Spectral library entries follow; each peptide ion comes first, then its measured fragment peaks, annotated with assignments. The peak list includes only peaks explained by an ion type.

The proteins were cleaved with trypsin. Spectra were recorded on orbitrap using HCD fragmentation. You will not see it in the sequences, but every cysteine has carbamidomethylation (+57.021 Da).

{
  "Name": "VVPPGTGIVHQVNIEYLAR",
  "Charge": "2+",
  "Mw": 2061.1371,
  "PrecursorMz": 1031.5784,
  "ms2": {"136.0760": [37, "imm Y"],"169.1346": [17, "int VP-28"],"171.1493": [24, "a2"],"175.1189": [19, "y1"],"197.1288": [21, "int VP"],"199.1445": [29, "b2"],"523.2889": [35, "int PPGTGI"],"835.4530": [56, "y15^2"],"878.4652": [17, "y7"],"883.9876": [65, "y16^2"],"923.4958": [47, "y17-18^2"],"924.0024": [89, "y17-17^2"],"932.5082": [999, "y17^2"],"977.5264": [18, "y8"],"1105.5979": [28, "y9"],"1242.6364": [52, "y10"],"1341.7289": [39, "y11"],"1766.9493": [40, "y16"],"1767.9541": [49, "y16 13C"],"1863.9861": [17, "y17"]}
}
Confidence: 0.99